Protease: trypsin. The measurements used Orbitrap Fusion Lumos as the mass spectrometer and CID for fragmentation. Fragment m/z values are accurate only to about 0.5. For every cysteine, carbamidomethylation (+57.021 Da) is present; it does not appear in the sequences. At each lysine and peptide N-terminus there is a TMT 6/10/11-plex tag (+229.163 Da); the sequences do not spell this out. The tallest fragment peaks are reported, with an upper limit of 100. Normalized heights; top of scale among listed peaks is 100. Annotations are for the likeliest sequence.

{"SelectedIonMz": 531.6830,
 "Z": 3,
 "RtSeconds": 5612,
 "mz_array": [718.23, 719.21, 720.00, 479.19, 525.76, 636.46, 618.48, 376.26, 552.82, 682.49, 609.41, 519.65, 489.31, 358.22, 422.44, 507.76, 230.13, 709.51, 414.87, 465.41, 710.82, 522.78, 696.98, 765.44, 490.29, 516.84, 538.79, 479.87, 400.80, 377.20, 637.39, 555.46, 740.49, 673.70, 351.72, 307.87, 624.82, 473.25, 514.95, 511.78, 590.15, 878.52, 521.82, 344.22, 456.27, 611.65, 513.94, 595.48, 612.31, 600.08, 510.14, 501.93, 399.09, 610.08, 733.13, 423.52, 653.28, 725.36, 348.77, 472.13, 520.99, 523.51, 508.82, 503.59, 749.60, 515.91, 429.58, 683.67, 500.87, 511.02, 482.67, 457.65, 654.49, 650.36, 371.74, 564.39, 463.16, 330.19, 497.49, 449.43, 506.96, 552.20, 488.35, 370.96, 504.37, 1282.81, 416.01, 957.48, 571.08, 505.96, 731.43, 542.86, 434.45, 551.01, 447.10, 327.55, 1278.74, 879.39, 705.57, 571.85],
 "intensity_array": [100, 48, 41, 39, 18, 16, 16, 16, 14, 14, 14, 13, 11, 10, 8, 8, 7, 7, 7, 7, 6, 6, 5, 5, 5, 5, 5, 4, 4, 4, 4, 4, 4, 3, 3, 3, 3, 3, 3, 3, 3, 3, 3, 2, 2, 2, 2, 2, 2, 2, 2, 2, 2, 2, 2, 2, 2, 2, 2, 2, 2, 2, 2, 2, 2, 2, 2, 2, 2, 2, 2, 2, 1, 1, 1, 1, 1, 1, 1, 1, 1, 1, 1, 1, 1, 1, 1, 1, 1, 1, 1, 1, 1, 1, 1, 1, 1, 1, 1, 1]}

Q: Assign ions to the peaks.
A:
- y1, 376.26
- y1 13C, 377.20
- b3^2, 414.87
- b4^2, 479.19
- y2, 489.31
- y2 13C, 490.29
- prec-H2O^3, 525.76
- b5^2, 552.82
- b6^2 or y6-H2O^2, 609.41
- y6^2 or y3-H2O, 618.48
- y3, 636.46
- y3 13C, 637.39
- y4, 765.44
- y5, 878.52
- y5 13C, 879.39

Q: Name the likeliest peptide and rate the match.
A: QKLEFLK, probability 99%

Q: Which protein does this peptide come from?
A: Transmembrane 9 superfamily member 2 (TM9SF2, Q99805), residues 137 to 143.

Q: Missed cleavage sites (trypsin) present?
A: Missed after K2; count 1.